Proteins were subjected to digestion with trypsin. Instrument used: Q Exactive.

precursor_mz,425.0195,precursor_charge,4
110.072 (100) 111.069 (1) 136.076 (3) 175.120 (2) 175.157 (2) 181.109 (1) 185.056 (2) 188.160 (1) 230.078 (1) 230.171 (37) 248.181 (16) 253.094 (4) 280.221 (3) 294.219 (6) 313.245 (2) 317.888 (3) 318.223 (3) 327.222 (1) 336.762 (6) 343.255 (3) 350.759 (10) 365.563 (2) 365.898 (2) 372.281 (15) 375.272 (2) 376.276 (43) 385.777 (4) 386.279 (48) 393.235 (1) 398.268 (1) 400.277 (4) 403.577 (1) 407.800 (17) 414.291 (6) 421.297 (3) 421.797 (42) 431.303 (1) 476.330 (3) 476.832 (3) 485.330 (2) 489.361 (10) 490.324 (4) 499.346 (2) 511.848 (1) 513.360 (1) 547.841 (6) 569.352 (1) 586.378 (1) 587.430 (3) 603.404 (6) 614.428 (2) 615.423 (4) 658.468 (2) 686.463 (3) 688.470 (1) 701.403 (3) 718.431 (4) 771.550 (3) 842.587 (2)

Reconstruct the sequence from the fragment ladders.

The uncharged mass of the precursor at m/z 425.0195 (4+) is 1696.049 Da.

y-ion series, C-terminus onward, starting at 19.018 (water plus a proton):
y1 376.276: +357.258 = K(+229.16)
y2 489.361: +113.085 = L/I
y3 603.404: +114.043 = N
y4 718.431: +115.027 = D
MH+ exceeds the last y ion by 978.63, corresponding to a gap that this step does not resolve

b series, N-terminal residue first, counted from a proton (1.007):
b1 587.430: +586.423 = K(+229.16) with the terminal +229.16
b3 771.550: +184.120 = perhaps A + L/I (order unknown)
b4 842.587: +71.037 = A

b 842.587 plus y 718.431 differs from the neutral mass plus two protons by 137.05 = H

That gives [TMT6plex]-K[TMT6plex][184.120]AHDNLK[TMT6plex]; these steps do not settle the rest. Mass does not tell L from I, so L stands for either.

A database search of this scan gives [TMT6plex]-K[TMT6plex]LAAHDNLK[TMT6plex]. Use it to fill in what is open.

LA accounts for the 184.120 gap (calc. 184.121).
Calculated mass 1696.060 Da; observed 1696.049 Da.

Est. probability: 99%
Fragment annotation:
110.07 H immonium
230.08 internal-DN
230.17 intact tag
253.09 internal-HD
294.22 b1++
327.22 b5+++
350.76 b2++
365.56 b6+++
365.90 b6+++ isotope
376.28 y1
386.28 b3++
403.58 b7+++
421.80 b4++
489.36 y2
490.32 b5++
547.84 b6++
586.38 y3-NH3
587.43 b1
603.40 y3
701.40 y4-NH3
718.43 y4
771.55 b3
842.59 b4